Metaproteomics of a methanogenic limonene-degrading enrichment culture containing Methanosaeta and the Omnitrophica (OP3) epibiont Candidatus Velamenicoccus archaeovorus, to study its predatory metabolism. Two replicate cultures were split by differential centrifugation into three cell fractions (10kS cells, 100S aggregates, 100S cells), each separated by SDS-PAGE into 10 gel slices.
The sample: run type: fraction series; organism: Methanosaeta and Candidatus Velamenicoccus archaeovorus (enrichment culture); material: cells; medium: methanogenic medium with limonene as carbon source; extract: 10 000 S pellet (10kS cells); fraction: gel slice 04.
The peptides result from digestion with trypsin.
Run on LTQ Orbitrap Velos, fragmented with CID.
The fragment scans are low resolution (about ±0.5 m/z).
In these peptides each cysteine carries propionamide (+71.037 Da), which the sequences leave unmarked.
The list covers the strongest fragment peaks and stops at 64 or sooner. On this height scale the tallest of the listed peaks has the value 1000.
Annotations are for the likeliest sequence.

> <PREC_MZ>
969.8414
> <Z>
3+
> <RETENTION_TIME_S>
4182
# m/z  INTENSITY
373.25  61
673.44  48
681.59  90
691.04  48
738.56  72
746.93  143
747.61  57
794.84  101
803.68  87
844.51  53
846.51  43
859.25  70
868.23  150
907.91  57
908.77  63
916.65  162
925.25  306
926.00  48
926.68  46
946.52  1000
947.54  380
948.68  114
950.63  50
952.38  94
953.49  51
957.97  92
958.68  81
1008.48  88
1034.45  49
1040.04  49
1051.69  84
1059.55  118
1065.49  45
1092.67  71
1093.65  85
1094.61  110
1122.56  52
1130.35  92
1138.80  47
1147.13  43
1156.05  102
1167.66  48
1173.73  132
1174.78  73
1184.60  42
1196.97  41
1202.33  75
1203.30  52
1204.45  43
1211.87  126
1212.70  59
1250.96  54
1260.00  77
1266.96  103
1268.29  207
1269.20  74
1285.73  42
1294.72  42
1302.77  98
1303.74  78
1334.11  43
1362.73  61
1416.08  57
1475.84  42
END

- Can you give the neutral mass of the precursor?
  2906.502 Da = 3 × (m/z − 1.00728).

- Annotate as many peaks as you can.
  373.25 → y3
946.52 → y8
1059.55 → y9
1173.73 → y10
1302.77 → y11
1156.05 → y20++
746.93 → b13++
803.68 → b14++
868.23 → b15++
925.25 → b16++
1211.87 → b21++
1268.29 → b22++
1285.73 → y11-NH3
1362.73 → b12-NH3
681.59 → b12-H2O++
794.84 → b14-H2O++ or b14-NH3++
947.54 → y8 iso1
1174.78 → y10 iso1
1303.74 → y11 iso1

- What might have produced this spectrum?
  QLENIGNRPDIEIIENIPYAELPEK (confidence 0.99)

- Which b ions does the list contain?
  b13, b14, b15, b16, b21 and b22.

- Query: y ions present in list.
  y3, y8, y9, y10, y11 and y20.